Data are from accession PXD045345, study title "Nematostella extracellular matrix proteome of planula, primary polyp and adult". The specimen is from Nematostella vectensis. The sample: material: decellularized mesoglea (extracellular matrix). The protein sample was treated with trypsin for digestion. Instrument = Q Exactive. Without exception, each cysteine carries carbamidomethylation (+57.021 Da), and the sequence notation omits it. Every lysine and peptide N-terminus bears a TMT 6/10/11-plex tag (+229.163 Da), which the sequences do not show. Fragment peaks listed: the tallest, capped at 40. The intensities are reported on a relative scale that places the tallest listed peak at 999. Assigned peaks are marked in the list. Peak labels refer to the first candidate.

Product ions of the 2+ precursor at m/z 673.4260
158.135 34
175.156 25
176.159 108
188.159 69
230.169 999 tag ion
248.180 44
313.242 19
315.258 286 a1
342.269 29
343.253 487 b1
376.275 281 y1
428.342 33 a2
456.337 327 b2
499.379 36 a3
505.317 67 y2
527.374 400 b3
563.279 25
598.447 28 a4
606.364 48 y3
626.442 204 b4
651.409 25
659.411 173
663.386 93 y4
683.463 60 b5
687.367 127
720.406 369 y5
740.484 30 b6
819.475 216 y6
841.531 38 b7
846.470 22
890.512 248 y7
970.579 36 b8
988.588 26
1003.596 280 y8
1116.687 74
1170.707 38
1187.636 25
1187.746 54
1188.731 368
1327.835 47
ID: ILAVGGTEK
Chance of being right: 0.99
Lower-ranked matches: none close
PTMs: only the fixed ones
Chemical formula: C55[13C]8H110N12[15N]2O17
Monoisotopic mass: 1344.8382 Da
Mass error: -0.6 ppm
Intensity explained: 77%
Source protein: Acetyltransferase component of pyruvate dehydrogenase complex (NEMVEDRAFT_v1g227398, A7SQK2)
Taxon: Nematostella vectensis
Residues whose order the peaks leave open: none